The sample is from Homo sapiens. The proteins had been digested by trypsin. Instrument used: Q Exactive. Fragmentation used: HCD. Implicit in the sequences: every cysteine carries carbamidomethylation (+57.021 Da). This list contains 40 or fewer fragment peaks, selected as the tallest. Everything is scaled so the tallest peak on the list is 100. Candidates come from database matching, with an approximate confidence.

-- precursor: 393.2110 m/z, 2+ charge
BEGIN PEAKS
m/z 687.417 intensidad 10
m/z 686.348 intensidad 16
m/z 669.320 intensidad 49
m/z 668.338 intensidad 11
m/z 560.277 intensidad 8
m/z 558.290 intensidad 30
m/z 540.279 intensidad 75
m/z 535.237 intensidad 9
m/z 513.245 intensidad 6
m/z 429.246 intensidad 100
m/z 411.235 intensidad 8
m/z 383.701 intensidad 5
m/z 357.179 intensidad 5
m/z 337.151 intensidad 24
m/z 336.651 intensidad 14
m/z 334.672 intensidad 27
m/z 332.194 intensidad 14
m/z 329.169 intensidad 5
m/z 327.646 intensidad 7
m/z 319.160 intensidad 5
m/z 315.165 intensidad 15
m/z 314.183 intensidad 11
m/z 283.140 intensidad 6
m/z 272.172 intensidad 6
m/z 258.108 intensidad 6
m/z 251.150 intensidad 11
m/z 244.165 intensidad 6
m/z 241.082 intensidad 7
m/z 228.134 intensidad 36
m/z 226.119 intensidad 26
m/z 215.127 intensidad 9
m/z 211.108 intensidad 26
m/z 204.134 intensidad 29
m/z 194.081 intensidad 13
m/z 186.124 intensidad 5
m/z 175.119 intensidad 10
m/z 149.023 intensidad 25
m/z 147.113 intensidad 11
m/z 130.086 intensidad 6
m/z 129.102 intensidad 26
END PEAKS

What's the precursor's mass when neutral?
784.407 Da = 2 × (m/z − 1.00728).

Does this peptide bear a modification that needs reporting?
Nope.

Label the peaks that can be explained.
y1-18 at 129.10, y1-17 at 130.09, y1 at 147.11, y2-18 at 186.12, y2 at 204.13, b2-17 at 211.11, y4^2+ at 215.13, internal-PQ at 226.12, b2 at 228.13, internal-QE at 258.11, internal-PQG at 283.14, y3-18 at 314.18, y3-17 at 315.17, y3 at 332.19, y6-18^2+ at 334.67, b3 at 357.18, y4-18 at 411.24, y4 at 429.25, y5-18 at 540.28, y5 at 558.29, y6-18 at 668.34, y6-17 at 669.32, y6 at 686.35

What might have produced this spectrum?
VQEPQGK [near certain, 99%]

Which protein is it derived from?
Vitamin K epoxide reductase complex subunit 1 (VKORC1, Q9BQB6), residues 153 to 159.

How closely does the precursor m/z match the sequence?
From the calculated m/z, 393.2112, an error of -0.6 ppm follows.

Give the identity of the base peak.
Assignment for m/z 429.246: y4, i.e. the last 4 residues (PQGK), charge 1+.